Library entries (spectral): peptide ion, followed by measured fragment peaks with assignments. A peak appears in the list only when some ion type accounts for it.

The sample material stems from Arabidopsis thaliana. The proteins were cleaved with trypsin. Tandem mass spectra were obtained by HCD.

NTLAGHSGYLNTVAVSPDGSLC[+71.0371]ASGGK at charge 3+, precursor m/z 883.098
129.102[34%] = y1-H2O
136.076[15%] = immonium Y
143.118[13%] = int VA-CO
147.113[13%] = y1
171.113[16%] = int VA
173.128[11%] = int TV-CO
185.092[11%] = int SP
187.108[19%] = y2-NH3
188.104[51%] = a2
198.087[55%] = b2-H2O
201.124[20%] = int TV
213.087[37%] = int PD
216.098[100%] = b2
228.135[12%] = int LN
258.146[12%] = int AVS
261.156[30%] = y3
270.108[32%] = int PDG
311.171[20%] = b3-H2O
329.182[43%] = b3
348.187[62%] = y4
419.224[40%] = y5
507.753[10%] = b10++
531.748[40%] = y11++
564.775[16%] = b11++
575.266[13%] = y12++
593.273[86%] = y6
606.294[100%] = b12-H2O++
615.299[84%] = b12++
655.833[12%] = b13-H2O++
656.316[10%] = b13-NH3++
691.345[14%] = b14-H2O++
706.352[14%] = y7
850.405[68%] = y9
901.414[38%] = b9
965.437[33%] = y10
996.500[14%] = b10-H2O
997.481[18%] = b10-NH3
1014.499[57%] = b10
1062.484[79%] = y11
1149.509[31%] = y12
1211.586[12%] = b12-H2O
P(correct): 90%